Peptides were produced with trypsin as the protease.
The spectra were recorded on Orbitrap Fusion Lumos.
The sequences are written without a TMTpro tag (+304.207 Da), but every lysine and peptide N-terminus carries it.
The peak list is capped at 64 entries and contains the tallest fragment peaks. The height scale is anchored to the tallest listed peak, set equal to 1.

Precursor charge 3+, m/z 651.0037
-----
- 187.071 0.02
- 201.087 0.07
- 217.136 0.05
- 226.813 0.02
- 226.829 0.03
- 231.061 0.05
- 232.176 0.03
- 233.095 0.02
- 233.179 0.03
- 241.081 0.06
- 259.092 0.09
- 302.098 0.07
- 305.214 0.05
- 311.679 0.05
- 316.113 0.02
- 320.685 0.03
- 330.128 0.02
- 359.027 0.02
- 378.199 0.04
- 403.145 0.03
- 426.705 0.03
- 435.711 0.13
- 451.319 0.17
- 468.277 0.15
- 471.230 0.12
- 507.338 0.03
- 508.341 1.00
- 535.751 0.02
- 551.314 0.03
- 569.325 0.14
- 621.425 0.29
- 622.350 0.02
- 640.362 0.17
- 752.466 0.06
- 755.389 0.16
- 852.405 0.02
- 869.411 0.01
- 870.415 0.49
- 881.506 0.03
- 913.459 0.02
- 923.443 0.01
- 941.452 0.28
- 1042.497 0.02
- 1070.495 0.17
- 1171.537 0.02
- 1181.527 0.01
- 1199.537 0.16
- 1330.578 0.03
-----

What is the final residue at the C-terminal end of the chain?
It is lysine (K).

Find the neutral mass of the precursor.
The m/z less the proton mass (1.00728), all multiplied by 3, is 1949.989 Da.

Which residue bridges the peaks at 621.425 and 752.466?
The spacing comes out at 131.041. That corresponds to methionine (M), residue mass 131.040.

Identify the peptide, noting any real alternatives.
YTADDAEEMIGK, probability 0.99

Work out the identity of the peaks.
187.07 [int. AD]; 201.09 [int. AE]; 231.06 [int. DD]; 241.08 [int. EE-18]; 259.09 [int. EE]; 302.10 [int. ADD]; 305.21 [cleaved tag]; 316.11 [int. DAE]; 330.13 [int. AEE]; 403.15 [int. TADD]; 451.32 [y1]; 468.28 [b1]; 508.34 [y2]; 551.31 [b2-18]; 569.33 [b2]; 621.43 [y3]; 622.35 [b3-18]; 640.36 [b3]; 752.47 [y4]; 755.39 [b4]; 852.41 [b5-18]; 870.42 [b5]; 881.51 [y5]; 913.46 [a6]; 923.44 [b6-18]; 941.45 [b6]; 1042.50 [a7]; 1070.50 [b7]; 1171.54 [a8]; 1181.53 [b8-18]; 1199.54 [b8]; 1330.58 [b9]

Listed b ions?
b1, b2, b3, b4, b5, b6, b7, b8 and b9.

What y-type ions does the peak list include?
y1, y2, y3, y4 and y5.

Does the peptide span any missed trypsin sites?
None.

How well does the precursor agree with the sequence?
That is an error of -0.4 ppm, since the calculated m/z is 651.0040.